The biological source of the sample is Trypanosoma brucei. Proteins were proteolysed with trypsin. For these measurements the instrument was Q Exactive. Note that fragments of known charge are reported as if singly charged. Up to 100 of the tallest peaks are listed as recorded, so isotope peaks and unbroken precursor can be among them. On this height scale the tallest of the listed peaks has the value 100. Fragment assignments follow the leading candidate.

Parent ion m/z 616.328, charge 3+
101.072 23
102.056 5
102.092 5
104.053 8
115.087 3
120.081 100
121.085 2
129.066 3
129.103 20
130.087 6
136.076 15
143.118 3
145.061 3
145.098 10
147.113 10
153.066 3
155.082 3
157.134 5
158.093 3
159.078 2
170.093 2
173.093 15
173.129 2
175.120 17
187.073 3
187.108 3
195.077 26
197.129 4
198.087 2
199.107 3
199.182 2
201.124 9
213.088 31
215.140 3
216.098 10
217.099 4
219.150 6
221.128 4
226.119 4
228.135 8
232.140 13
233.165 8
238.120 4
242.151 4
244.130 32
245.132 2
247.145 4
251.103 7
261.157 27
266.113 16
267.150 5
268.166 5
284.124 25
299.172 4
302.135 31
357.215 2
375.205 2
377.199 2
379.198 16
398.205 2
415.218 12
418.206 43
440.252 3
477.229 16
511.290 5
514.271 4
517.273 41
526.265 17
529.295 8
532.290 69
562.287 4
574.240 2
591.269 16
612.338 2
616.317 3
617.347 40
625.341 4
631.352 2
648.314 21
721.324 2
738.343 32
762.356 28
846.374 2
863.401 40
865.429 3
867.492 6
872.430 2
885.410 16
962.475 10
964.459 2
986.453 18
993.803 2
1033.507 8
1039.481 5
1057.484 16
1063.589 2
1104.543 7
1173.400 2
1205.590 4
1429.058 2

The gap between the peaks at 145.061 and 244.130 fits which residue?
The peaks are 99.069 apart, matching valine (V) with residue mass 99.068.

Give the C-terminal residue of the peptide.
Arginine, written R.

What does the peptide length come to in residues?
19 amino acid residues.

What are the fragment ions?
y1 at 175.12, y2 at 232.14, y4 at 418.21, y5 at 517.27, y6 at 648.31, y7 at 762.36, y8 at 863.40, y9 at 962.48, y10 at 1033.51, y11 at 1104.54, y12 at 1205.59, b2 at 145.06, b3 at 244.13, b4 at 357.22, b6 at 529.30, y1-NH3 at 158.09, y8-NH3 at 846.37, b3-H2O at 226.12, b5-H2O at 440.25, b6-H2O at 511.29, b10-H2O at 867.49, internal AAV at 242.15, imm(E) at 102.06, imm(M) at 104.05, b3 isotope at 245.13

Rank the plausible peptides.
#1 SGVITALTAAVTNMVGEGR [very strong, 99%]